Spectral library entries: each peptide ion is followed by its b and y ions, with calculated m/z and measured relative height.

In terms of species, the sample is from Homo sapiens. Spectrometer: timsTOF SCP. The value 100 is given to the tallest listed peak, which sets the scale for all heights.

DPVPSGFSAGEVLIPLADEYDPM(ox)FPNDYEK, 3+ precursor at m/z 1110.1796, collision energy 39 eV
	276.16 <62> = y2
	312.16 <66> = b3
	439.22 <66> = y3
	553.26 <53> = b6
	554.25 <44> = y4
	578.75 <100> = y9++
	636.27 <40> = y10++
	700.33 <67> = b7
	765.34 <48> = y6
	782.32 <46> = y12++
	839.83 <52> = y13++
	858.40 <27> = b9
	912.41 <26> = y7
	980.42 <78> = y16++
	1036.96 <6> = y17++
	1044.46 <84> = b11
	1143.53 <12> = b12
	1156.50 <48> = y9
	1256.62 <52> = b13
	1271.52 <11> = y10
	1369.70 <47> = b14
	1434.59 <50> = y11
	1509.19 <38> = y27++

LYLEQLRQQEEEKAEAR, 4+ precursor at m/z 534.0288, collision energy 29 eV
	246.16 <30> = y2
	277.15 <89> = b2
	287.67 <91> = y5++
	375.20 <63> = y3
	446.24 <79> = y4
	574.33 <62> = y5
	647.34 <16> = b5
	687.34 <78> = y11++
	703.37 <48> = y6
	743.88 <66> = y12++
	807.91 <42> = y13++
	832.42 <49> = y7
	872.43 <100> = y14++
	928.98 <58> = y15++
	961.46 <40> = y8
	1217.58 <14> = y10

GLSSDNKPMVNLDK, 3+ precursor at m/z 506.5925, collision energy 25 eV
	262.14 <10> = y2
	375.22 <16> = y3
	408.72 <30> = y7++
	472.77 <32> = y8++
	489.27 <9> = y4
	529.79 <40> = y9++
	587.30 <22> = y10++
	588.34 <20> = y5
	630.82 <29> = y11++
	674.33 <100> = y12++
	686.33 <12> = b13++
	702.34 <23> = b7
	719.38 <2> = y6
	799.39 <17> = b8
	816.43 <33> = y7
	930.43 <16> = b9
	944.52 <30> = y8
	1058.57 <20> = y9

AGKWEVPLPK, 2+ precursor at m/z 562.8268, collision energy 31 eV
	244.17 <69> = y2
	357.25 <74> = y3
	443.24 <62> = b4
	454.30 <63> = y4
	553.37 <100> = y5
	572.28 <52> = b5
	671.35 <72> = b6
	682.41 <50> = y6
	768.40 <84> = b7
	868.49 <80> = y7
	881.49 <54> = b8
	996.59 <38> = y8

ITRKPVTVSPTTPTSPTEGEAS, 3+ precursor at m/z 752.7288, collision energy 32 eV
	306.13 <46> = y3
	371.24 <63> = b3
	448.29 <83> = b8++
	491.81 <100> = b9++
	492.19 <69> = y5
	499.34 <48> = b4
	593.24 <66> = y6
	641.38 <91> = b12++
	690.29 <69> = y7
	740.43 <86> = b14++
	777.33 <40> = y8
	783.95 <77> = b15++
	832.47 <47> = b16++
	883.00 <74> = b17++
	947.52 <73> = b18++
	975.43 <85> = y10
	976.03 <86> = b19++
	982.60 <30> = b9
	1040.55 <76> = b20++

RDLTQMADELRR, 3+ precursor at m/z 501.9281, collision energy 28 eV
	272.14 <37> = b2
	287.18 <100> = y4++
	385.22 <39> = b3
	445.73 <44> = y7++
	466.22 <47> = b8++
	486.27 <40> = b4
	560.28 <45> = y9++
	573.35 <44> = y4
	614.33 <52> = b5
	616.82 <39> = y10++
	665.33 <85> = b11++
	674.34 <55> = y11++
	688.37 <19> = y5
	745.37 <15> = b6
	759.41 <20> = y6
	816.40 <47> = b7
	890.45 <27> = y7
	931.43 <22> = b8
	1060.47 <26> = b9

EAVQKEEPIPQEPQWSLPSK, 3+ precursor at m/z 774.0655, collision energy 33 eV
	300.16 <28> = b3
	331.20 <25> = y3
	407.70 <35> = b7++
	428.21 <20> = b4
	444.28 <10> = y4
	456.23 <63> = b8++
	471.76 <24> = y8++
	512.77 <25> = b9++
	531.31 <23> = y5
	536.28 <34> = y9++
	556.31 <6> = b5
	561.30 <35> = b10++
	625.32 <29> = b11++
	648.83 <100> = y11++
	685.35 <17> = b6
	689.85 <35> = b12++
	717.39 <32> = y6
	814.39 <22> = b7
	845.45 <39> = y7
	911.45 <19> = b8
	942.50 <24> = y8
	946.99 <35> = y16++
	995.50 <24> = b17++
	1011.02 <19> = y17++
	1024.53 <50> = b9
	1071.55 <21> = y9
	1199.61 <27> = y10
	1249.64 <27> = b11
	1296.66 <4> = y11

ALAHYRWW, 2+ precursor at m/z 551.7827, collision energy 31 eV
	256.17 <75> = b3
	547.28 <56> = y3
	710.34 <100> = y4
	712.39 <66> = b6
	847.40 <47> = y5
	918.44 <62> = y6
	1031.52 <69> = y7

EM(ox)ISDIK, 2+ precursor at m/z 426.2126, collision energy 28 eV
	375.22 <100> = y3
	390.17 <6> = b3
	462.26 <39> = y4
	575.34 <43> = y5
	722.38 <74> = y6

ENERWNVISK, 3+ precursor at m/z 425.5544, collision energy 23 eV
	234.14 <49> = y2
	347.23 <50> = y3
	415.18 <100> = b6++
	516.29 <63> = y8++
	560.34 <37> = y5
	573.31 <60> = y9++
	928.43 <38> = b7

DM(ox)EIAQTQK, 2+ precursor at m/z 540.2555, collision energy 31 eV
	263.07 <61> = b2
	376.22 <55> = y3
	392.11 <81> = b3
	504.28 <51> = y4
	505.20 <100> = b4
	575.31 <70> = y5
	688.40 <75> = y6
	817.44 <57> = y7

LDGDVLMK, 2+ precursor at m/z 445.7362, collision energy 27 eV
	229.12 <26> = b2
	278.15 <100> = y2
	286.14 <24> = b3
	391.24 <42> = y3
	401.17 <33> = b4
	490.31 <56> = y4
	500.24 <46> = b5
	605.33 <28> = y5
	662.35 <85> = y6
	777.38 <79> = y7